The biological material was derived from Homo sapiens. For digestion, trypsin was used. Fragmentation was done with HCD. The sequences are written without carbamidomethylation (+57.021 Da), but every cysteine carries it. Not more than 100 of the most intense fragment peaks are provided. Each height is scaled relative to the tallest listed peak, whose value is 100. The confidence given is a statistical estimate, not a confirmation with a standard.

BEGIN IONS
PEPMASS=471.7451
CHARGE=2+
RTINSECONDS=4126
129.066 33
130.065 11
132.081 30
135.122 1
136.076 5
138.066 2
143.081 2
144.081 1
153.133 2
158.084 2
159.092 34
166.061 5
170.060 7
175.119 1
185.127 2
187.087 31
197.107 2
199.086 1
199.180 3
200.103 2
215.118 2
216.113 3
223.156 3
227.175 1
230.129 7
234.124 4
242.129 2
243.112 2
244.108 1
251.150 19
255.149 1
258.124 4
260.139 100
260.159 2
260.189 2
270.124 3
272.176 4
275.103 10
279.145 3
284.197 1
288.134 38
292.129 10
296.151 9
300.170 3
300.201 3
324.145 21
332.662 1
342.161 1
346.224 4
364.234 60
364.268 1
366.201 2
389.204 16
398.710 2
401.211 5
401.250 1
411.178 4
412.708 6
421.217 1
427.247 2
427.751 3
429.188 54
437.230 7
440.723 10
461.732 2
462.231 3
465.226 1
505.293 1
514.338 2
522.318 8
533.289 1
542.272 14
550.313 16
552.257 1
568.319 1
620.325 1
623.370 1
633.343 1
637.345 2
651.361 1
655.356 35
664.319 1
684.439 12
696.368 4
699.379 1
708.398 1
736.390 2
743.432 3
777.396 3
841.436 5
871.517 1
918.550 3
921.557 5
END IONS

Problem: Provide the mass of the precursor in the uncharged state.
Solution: Using (m/z − 1.00728) × 2, the mass is 941.476 Da.

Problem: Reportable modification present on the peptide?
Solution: No, there is none to report.

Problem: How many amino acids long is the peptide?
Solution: Its length is 7 residues.

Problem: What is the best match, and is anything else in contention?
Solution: TWLIHWS [high]

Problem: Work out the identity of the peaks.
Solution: 159.092 [immonium W] | 199.180 [int LI-CO] | 223.156 [int IH-CO] | 227.175 [int LI] | 251.150 [int IH] | 260.139 [a2] | 270.124 [b2-H2O] | 272.176 [int WL-CO] | 288.134 [b2] | 292.129 [y2] | 296.151 [int HW-CO] | 300.170 [int WL] | 324.145 [int HW] | 364.234 [int LIH] | 411.178 [y3-H2O] | 421.217 [y6²⁺] | 429.188 [y3] | 437.230 [int IHW] | 542.272 [y4] | 550.313 [int WLIH] | 623.370 [a5] | 637.345 [y5-H2O] | 651.361 [b5] | 655.356 [y5] | 841.436 [y6]

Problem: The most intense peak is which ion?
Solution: The ion a2 gives the peak at m/z 260.139; it corresponds to the first 2 residues (TW), charge 1+, minus CO.

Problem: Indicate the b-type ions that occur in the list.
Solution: b2 and b5.

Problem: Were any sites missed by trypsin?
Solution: It has none.